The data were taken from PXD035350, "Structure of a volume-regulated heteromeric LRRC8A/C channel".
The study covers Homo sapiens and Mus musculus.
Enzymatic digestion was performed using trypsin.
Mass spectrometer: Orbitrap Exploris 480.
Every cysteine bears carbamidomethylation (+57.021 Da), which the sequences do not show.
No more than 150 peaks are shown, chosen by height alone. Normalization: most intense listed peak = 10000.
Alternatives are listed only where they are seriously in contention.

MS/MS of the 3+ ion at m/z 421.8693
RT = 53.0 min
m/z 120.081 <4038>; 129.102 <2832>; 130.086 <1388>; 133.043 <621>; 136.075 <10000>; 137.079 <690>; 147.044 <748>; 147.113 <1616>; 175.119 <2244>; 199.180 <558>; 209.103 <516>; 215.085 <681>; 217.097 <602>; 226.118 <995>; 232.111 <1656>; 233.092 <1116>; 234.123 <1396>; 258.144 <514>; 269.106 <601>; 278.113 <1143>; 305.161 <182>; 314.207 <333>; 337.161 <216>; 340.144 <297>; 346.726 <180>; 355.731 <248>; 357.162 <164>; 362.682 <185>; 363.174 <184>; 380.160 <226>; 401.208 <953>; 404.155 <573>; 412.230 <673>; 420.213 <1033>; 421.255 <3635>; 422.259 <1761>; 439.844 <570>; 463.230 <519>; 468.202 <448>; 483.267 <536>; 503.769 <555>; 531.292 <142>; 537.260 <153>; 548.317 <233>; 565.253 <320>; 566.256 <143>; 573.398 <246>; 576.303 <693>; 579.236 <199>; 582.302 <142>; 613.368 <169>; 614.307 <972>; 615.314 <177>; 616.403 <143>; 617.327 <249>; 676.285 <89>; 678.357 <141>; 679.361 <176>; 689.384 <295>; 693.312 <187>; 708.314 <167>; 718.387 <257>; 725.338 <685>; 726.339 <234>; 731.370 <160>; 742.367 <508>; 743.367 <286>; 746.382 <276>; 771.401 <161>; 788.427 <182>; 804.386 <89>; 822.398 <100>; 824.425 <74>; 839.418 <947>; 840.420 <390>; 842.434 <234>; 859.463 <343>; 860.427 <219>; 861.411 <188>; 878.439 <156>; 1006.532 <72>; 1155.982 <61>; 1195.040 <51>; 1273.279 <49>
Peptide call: YNFPQMAHQK
Probability: 0.99
Calculated mass: 1262.5866 Da
Matched intensity: 55%
Bond coverage: 7 of 9
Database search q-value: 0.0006
Peak assignments: 147.11 [y1], 412.23 [y3], 483.27 [y4], 614.31 [y5], 742.37 [y6], 839.42 [y7], 420.21 [y7 2+], 278.11 [b2], 129.10 [y1-H2O], 130.09 [y1-NH3], 258.14 [y2-NH3], 725.34 [y6-NH3], 363.17 [y6-NH3 2+], 822.40 [y7-NH3], 209.10 [AH internal], 226.12 [PQ internal], 337.16 [AHQ internal], 340.14 [MAH internal], 468.20 [QMAH internal], 565.25 [PQMAH internal], 693.31 [PQMAHQ internal], 120.08 [imm. F], 136.08 [imm. Y], 137.08 [imm. Y iso1], 566.26 [PQMAH internal iso1], 615.31 [y5 iso1], 726.34 [y6-NH3 iso1], 743.37 [y6 iso1], 840.42 [y7 iso1]